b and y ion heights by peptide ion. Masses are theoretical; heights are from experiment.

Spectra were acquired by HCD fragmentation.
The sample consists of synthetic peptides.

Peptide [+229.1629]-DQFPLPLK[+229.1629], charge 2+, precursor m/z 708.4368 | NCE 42
345.197 / 70 (b1) | 376.276 / 53 (y1) | 473.256 / 72 (b2) | 489.360 / 9 (y2) | 586.413 / 100 (y3)
620.324 / 42 (b3) | 699.497 / 7 (y4) | 717.377 / 16 (b4) | 796.549 / 21 (y5) | 830.461 / 15 (b5)
943.618 / 3 (y6) | 1040.598 / 2 (b7) | 1071.676 / 1 (y7)

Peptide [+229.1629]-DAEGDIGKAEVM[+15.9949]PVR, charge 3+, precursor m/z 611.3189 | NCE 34
175.119 / 17 (y1) | 186.124 / 20 (y3(2+)) | 345.197 / 10 (b1) | 371.240 / 9 (y3) | 416.234 / 8 (b2)
473.263 / 1 (y8(2+)) | 501.774 / 1 (y9(2+)) | 518.276 / 3 (y4) | 543.785 / 6 (b9(2+)) | 545.277 / 12 (b3)
558.316 / 1 (y10(2+)) | 602.298 / 10 (b4) | 608.306 / 3 (b10(2+)) | 617.344 / 5 (y5) | 644.340 / 4 (y12(2+))
717.325 / 100 (b5) | 746.387 / 4 (y6) | 817.424 / 10 (y7) | 829.419 / 2 (b14(2+)) | 830.409 / 12 (b6)
887.431 / 14 (b7) | 1002.540 / 2 (y9) | 1015.526 / 1 (b8)

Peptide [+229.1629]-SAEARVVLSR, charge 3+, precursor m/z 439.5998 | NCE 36
175.119 / 31 (y1) | 262.151 / 8 (y2) | 317.202 / 6 (b1) | 365.240 / 3 (y6(2+)) | 372.714 / 22 (b5(2+))
375.235 / 22 (y3) | 388.239 / 20 (b2) | 400.759 / 100 (y7(2+)) | 422.248 / 7 (b6(2+)) | 465.280 / 3 (y8(2+))
471.782 / 16 (b7(2+)) | 474.303 / 31 (y4) | 500.799 / 4 (y9(2+)) | 517.282 / 60 (b3) | 528.324 / 13 (b8(2+))
571.840 / 17 (b9(2+)) | 573.372 / 31 (y5) | 588.319 / 11 (b4)

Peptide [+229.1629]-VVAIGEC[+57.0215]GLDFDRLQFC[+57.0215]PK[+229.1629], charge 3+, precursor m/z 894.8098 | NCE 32
329.239 / 52 (b1) | 376.276 / 14 (y1) | 428.307 / 38 (b2) | 473.328 / 43 (y2) | 499.344 / 43 (b3)
589.339 / 76 (y7(2+)) | 612.428 / 33 (b4) | 633.359 / 14 (y3) | 669.450 / 5 (b5) | 720.387 / 100 (y9(2+))
777.900 / 5 (y10(2+)) | 780.428 / 14 (y4) | 798.492 / 19 (b6) | 831.430 / 10 (b13(2+)) | 908.486 / 10 (y5)
942.969 / 24 (y13(2+)) | 952.001 / 10 (b15(2+)) | 958.523 / 5 (b7) | 1007.490 / 5 (y14(2+)) | 1015.544 / 5 (b8)
1021.570 / 10 (y6) | 1025.535 / 5 (b16(2+)) | 1036.001 / 57 (y15(2+)) | 1092.543 / 29 (y16(2+)) | 1105.550 / 10 (b17(2+))
1128.061 / 48 (y17(2+)) | 1177.595 / 67 (y18(2+)) | 1243.655 / 29 (b10) | 1505.751 / 14 (b12)

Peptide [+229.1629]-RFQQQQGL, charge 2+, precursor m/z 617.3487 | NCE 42
132.102 / 41 (y1) | 189.123 / 36 (y2) | 386.271 / 41 (b1) | 395.232 / 64 (b4(2+)) | 459.261 / 100 (b5(2+))
523.291 / 55 (b6(2+)) | 533.340 / 43 (b2) | 551.801 / 21 (b7(2+)) | 661.398 / 49 (b3) | 789.457 / 48 (b4)
917.515 / 32 (b5) | 1045.574 / 6 (b6)